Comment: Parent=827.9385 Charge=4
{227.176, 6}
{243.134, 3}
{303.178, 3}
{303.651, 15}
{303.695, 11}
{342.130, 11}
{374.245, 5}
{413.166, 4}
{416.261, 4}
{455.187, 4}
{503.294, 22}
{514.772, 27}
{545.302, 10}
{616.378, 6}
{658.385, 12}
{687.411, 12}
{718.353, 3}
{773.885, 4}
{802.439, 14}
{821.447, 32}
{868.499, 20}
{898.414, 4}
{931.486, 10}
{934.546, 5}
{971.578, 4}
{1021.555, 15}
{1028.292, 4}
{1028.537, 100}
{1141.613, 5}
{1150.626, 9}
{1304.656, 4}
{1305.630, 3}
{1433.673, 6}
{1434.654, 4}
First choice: LIFVGTLEELKANYPNQDLESIYLELAGR - 0.90
Elemental formula: C151H238N36O47; Calculated mass: 3307.7340 Da; Explained intensity: 26%; Bonds covered: 10 of 28; Protein's organism: Streptococcus mutans
Explained peaks:
  227.176 b2
  303.178 y3
  374.245 b3
  416.261 y4
  455.187 int. PNQD
  545.302 y5
  658.385 y6
  821.447 y7
  934.546 y8
  1021.555 y9
  1150.626 y10

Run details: organism=Streptococcus mutans serotype C. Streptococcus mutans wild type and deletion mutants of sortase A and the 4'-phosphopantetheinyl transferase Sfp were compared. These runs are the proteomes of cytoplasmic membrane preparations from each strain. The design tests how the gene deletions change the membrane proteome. Sample details: material: cytoplasmic membrane; medium: Terleckyj defined medium; genotype: wild type. Proteins were subjected to digestion with trypsin. The peptides were measured on Q Exactive HF.